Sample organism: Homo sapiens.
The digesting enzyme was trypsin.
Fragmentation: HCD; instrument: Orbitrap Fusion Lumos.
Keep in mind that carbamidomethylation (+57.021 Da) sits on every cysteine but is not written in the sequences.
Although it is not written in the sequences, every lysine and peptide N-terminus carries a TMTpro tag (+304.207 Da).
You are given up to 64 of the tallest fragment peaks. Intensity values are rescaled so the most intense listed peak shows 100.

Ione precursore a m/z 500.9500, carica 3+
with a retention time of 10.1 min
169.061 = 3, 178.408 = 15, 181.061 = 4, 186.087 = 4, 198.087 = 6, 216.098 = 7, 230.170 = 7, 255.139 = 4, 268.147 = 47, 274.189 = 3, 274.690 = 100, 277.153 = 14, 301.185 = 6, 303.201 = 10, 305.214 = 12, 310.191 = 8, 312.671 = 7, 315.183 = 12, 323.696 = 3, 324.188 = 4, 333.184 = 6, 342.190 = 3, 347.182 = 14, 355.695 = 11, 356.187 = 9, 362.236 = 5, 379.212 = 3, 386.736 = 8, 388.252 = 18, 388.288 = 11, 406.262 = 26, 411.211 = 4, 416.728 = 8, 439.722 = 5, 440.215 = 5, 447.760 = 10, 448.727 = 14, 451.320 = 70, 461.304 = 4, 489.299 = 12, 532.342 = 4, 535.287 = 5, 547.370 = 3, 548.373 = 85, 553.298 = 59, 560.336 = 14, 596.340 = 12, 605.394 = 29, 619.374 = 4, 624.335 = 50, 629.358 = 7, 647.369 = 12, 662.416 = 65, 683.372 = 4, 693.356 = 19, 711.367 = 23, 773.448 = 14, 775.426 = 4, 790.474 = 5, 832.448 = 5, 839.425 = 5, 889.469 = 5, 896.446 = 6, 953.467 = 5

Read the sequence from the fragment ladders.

Given a precursor m/z of 500.9500 and a charge of 3+, the neutral mass equals 1499.828 Da.

y series read C-terminus first; origin at water plus a proton (19.018):
y1 451.320: +432.302 = K(+304.21)
y2 548.373: +97.053 = P
y3 605.394: +57.021 = G
y4 662.416: +57.022 = G
y5 790.474: +128.058 = Q
MH+ - last y ion: 710.36 = an unread stretch

b ladder (N-terminus first), start = proton (1.007):
b1 406.262: +405.255 = T with the terminal +304.21
b2 553.298: +147.036 = M(+15.99)
b3 624.335: +71.037 = A
b4 711.367: +87.032 = S
b5 839.425: +128.058 = Q
b6 896.446: +57.021 = G
b7 953.467: +57.021 = G
Whole peptide (MH+, less water) minus the last b ion: 529.36 = possibly K(+304.21) + P (order not shown)

Match: TM[Oxidation]ASQGGPK, calculated mass 1499.826 Da.

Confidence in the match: 99%
Ion assignments:
186.087  int QG
198.087  int SQ-18
216.098  int SQ
274.690  y2^2+
303.201  y3^2+
305.214  cleaved tag
406.262  b1
451.320  y1
489.299  b2-64
535.287  b2-18
548.373  y2
553.298  b2
560.336  b3-64
596.340  a3
605.394  y3
624.335  b3
647.369  b4-64
662.416  y4
683.372  a4
693.356  b4-18
711.367  b4
773.448  y5-17
775.426  b5-64
790.474  y5
832.448  b6-64
839.425  b5
889.469  b7-64
896.446  b6
953.467  b7